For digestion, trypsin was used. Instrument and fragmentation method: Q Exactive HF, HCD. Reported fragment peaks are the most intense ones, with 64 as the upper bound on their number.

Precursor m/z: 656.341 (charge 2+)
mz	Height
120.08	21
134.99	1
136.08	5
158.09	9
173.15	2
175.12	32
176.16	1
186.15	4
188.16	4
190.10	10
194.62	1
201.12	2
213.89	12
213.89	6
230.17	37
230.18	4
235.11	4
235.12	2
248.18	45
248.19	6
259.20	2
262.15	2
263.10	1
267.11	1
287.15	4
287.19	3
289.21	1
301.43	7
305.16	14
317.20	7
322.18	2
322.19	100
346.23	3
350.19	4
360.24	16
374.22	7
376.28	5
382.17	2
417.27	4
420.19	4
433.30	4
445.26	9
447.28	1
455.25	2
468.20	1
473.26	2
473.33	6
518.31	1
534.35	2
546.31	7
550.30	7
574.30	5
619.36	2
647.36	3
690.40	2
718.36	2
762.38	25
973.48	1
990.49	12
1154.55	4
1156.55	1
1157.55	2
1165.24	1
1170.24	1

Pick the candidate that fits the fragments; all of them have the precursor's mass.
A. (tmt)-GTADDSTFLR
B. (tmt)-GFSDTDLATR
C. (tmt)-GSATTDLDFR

Answer: C, (tmt)-GSATTDLDFR.

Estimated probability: 0.99
Ion assignments: 322.19 y2, 230.17 whole tag, 175.12 y1, 762.38 b6, 120.08 immonium F, 305.16 y2-NH3, 990.49 b8, 158.09 y1-NH3, 445.26 b3, 550.30 y4, 374.22 b2, 546.31 b4, 417.27 a3, 235.11 int(DF-CO), 420.19 y3-NH3, 287.19 b1, 346.23 a2, 647.36 b5, 259.20 a1, 619.36 a5, 263.10 int(DF), 518.31 a4